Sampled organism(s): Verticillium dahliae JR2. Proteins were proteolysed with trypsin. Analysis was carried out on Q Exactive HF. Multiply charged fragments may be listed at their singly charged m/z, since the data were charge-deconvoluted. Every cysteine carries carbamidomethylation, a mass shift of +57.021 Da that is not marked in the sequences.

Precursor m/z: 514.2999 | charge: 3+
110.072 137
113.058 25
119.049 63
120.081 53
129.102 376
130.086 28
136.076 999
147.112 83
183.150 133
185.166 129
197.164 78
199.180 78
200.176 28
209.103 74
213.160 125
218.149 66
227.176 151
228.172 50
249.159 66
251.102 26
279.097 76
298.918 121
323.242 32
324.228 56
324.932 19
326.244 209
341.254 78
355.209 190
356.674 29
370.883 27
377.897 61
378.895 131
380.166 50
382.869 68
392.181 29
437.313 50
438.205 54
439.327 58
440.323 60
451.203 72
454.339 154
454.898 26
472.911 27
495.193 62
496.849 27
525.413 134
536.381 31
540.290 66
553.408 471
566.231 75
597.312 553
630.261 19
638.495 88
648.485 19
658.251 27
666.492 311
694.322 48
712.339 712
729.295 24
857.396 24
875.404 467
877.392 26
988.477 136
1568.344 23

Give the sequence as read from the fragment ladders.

For the precursor at m/z 514.2999 in charge state 3+, the neutral mass is 1539.878 Da.

Beginning at water plus a proton (19.018), read the y ions from the C-terminus:
y1 147.112: +128.094 = K
y2 218.149: +71.037 = A
y3 355.209: +137.060 = H
y5 540.290: +185.081 = a mass that would fit A + N, or G + Q
y6 597.312: +57.022 = G
y7 712.339: +115.027 = D
y8 875.404: +163.065 = Y
y9 988.477: +113.073 = L/I
Gap from the last y ion to MH+: 552.41 = a gap of unknown composition

b ladder as read from the N-terminus, with a proton (1.007) as the base:
b2 228.172: +227.165 = a mass that would fit K + V
b3 341.254: +113.082 = L/I
b4 454.339: +113.085 = L/I
b5 553.408: +99.069 = V
b6 666.492: +113.084 = L/I

Reading, N- to C-terminus: (227.165 Da)LLVLYDG(185.081 Da)HAK (unresolved stretches are given as masses). L = Leu or Ile.

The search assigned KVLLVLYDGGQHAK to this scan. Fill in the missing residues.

227.165 Da is KV, whose residues add up to 227.163.
185.081 Da is GQ, whose residues add up to 185.080.
Calculated mass 1539.877 Da; observed 1539.878 Da.

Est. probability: 99%
Explained peaks: 136.08 [imm(Y)] | 712.34 [y7] | 597.31 [y6] | 553.41 [b5] | 875.40 [y8] | 129.10 [y1-H2O] | 666.49 [b6] | 326.24 [VLL internal] | 355.21 [y3] | 454.34 [b4] | 227.18 [LL internal] | 110.07 [imm(H)] | 988.48 [y9] | 525.41 [a5] | 185.17 [VL-CO internal] | 213.16 [VL internal] | 638.50 [a6] | 147.11 [y1] | 199.18 [LL-CO internal] | 341.25 [b3] | 279.10 [YD internal] | 209.10 [HA internal] | 540.29 [y5] | 218.15 [y2] | 439.33 [LLVL internal] | 324.23 [b3-NH3] | 438.21 [y8++] | 380.17 [GGQH internal] | 437.31 [b4-NH3] | 228.17 [b2] | 694.32 [y7-H2O] | 323.24 [b3-H2O] | 536.38 [b5-NH3] | 392.18 [LYD internal] | 356.67 [y7++] | 200.18 [a2] | 130.09 [y1-NH3] | 251.10 [YD-CO internal] | 857.40 [y8-H2O] | 648.49 [b6-H2O]